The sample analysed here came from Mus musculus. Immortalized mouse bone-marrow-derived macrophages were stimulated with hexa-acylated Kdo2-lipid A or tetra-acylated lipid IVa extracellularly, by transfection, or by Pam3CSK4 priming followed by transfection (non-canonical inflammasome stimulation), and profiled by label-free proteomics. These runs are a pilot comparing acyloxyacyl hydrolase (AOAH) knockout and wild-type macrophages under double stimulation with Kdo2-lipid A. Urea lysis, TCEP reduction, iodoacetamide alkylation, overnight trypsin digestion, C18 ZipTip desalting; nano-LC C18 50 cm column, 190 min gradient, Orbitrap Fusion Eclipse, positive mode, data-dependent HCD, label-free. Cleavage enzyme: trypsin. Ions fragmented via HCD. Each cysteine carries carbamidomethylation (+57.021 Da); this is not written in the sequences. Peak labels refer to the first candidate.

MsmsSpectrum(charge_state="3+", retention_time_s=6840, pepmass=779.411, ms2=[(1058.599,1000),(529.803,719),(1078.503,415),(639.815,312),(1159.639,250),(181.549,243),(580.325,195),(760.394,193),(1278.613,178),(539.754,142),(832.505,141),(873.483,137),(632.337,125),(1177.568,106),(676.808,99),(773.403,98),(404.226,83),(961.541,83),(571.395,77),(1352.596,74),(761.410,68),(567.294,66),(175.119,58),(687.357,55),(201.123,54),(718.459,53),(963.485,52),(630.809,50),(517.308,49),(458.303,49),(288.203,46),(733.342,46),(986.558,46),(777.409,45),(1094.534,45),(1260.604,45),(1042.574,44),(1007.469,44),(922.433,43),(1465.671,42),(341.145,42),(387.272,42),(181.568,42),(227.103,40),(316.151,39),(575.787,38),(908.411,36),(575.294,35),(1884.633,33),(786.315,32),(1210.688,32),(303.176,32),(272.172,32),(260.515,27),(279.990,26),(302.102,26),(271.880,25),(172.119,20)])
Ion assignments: 175.119 (y_1 +R), 288.203 (y_2 +L), 387.272 (y_3 +V), 458.303 (y_4 +A), 571.395 (y_5 +L), 718.459 (y_6 +F), 832.505 (y_7 +N), 961.541 (y_8 +E), 1058.599 (y_9 +P), 529.803 (y_9^2+), 1159.639 (y_10 +T), 580.325 (y_10^2+), 777.409 (b_7), 963.485 (b_9 +GE), 1078.503 (b_10 +D), 539.754 (b_10^2+), 1177.568 (b_11 +V), 1278.613 (b_12 +T), 639.815 (b_12^2+), 760.394 (b_7-NH3), 1260.604 (b_12-H2O), 630.809 (b_12-H2O^2+), 773.403 (parent-H2O^3+), 201.123 (VT internal), 227.103 (PE internal), 316.151 (DVT internal), 341.145 (PEN internal)
Shortlist:
#1 GVLKDYTGEDVTPENFLAVLR, confident, 99%
Mods: none; Theoretical neutral mass: 2335.2060 Da; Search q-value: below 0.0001; Source protein: Legumain (Lgmn, O89017); Protein positions: 100-120; Protein's organism: Mus musculus; Neutral mass: 2335.211 Da